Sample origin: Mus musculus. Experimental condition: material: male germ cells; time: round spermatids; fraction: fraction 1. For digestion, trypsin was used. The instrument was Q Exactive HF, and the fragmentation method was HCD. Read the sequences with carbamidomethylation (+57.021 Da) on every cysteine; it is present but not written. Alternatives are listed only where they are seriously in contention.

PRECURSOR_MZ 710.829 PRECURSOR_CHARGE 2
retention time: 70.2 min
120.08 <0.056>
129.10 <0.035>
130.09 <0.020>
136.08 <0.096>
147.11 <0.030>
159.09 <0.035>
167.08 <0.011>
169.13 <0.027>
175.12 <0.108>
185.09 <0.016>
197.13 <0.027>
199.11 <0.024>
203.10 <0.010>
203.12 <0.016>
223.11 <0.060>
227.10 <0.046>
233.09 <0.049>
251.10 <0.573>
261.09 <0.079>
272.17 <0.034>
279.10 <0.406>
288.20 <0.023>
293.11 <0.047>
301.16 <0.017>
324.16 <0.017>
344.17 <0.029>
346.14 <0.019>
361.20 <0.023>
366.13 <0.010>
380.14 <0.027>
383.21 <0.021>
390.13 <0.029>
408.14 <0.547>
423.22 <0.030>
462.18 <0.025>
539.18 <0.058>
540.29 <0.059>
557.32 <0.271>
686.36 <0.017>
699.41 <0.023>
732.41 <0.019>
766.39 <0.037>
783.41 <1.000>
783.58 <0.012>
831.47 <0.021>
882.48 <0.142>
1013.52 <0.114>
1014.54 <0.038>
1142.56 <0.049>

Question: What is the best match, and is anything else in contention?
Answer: DYEMVPEPVWR
Reliability: near certain

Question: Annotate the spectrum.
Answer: imm(Y) 136.08, imm(W) 159.09, int. VP-CO 169.13, y1+ 175.12, int. VP 197.13, int. PE-CO 199.11, int. PE 227.10, a2+ 251.10, b2-H2O+ 261.09, b2+ 279.10, int. YE 293.11, y2-NH3+ 344.17, y2+ 361.20, a3+ 380.14, y6-H2O++ 383.21, b3-H2O+ 390.13, b3+ 408.14, int. VPEP 423.22, b4+ 539.18, y4-NH3+ 540.29, y4+ 557.32, y5+ 686.36, y6-NH3+ 766.39, y6+ 783.41, y7+ 882.48, y8+ 1013.52, y9+ 1142.56

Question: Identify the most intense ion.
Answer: The annotation at m/z 783.41 is y6+, which stands for the last 6 residues (PEPVWR), charge 1+.

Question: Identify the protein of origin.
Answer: Ubiquitin carboxyl-terminal hydrolase 32 (Usp32, F8VPZ3), residues 558 to 568.

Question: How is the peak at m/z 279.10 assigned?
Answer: The ion observed at m/z 279.10 is b2+. It represents the first 2 residues (DY), charge 1+.